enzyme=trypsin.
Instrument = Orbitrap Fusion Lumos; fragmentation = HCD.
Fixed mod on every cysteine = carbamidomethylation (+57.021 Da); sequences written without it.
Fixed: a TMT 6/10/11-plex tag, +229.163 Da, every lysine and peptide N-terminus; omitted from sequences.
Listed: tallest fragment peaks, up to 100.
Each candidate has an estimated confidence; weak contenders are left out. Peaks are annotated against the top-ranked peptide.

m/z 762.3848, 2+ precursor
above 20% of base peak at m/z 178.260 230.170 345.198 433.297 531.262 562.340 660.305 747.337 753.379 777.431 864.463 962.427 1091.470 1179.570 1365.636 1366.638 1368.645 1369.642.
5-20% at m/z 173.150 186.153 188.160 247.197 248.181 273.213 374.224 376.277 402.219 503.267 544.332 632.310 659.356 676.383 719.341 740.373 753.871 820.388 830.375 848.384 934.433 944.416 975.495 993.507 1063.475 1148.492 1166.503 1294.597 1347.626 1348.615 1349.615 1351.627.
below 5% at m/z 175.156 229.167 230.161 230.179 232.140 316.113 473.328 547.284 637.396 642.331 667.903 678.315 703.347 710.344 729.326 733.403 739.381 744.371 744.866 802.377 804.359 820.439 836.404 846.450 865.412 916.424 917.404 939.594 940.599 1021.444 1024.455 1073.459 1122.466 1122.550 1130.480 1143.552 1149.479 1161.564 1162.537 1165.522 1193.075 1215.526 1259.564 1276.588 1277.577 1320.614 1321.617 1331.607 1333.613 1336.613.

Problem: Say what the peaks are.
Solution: 376.277: y1+ | 433.297: y2+ | 562.340: y3+ | 676.383: y4+ | 777.431: y5+ | 864.463: y6+ | 993.507: y7+ | 1122.550: y8+ | 1179.570: y9+ | 345.198: b1+ | 402.219: b2+ | 531.262: b3+ | 660.305: b4+ | 747.337: b5+ | 848.384: b6+ | 962.427: b7+ | 1091.470: b8+ | 1148.492: b9+ | 544.332: y3-H2O+ | 659.356: y4-NH3+ | 846.450: y6-H2O+ | 975.495: y7-H2O+ | 1161.564: y9-H2O+ | 1162.537: y9-NH3+ | 729.326: b5-H2O+ | 830.375: b6-H2O+ | 944.416: b7-H2O+ | 1073.459: b8-H2O+ | 1130.480: b9-H2O+ | 374.224: a2+ | 503.267: a3+ | 632.310: a4+ | 719.341: a5+ | 820.388: a6+ | 934.433: a7+ | 1063.475: a8+ | 753.379: precursor-H2O++ | 753.871: precursor-NH3++ | 316.113: int. GEE | 230.170: intact tag

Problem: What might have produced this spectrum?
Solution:
1. DGEESTNEGK (prob. 99%)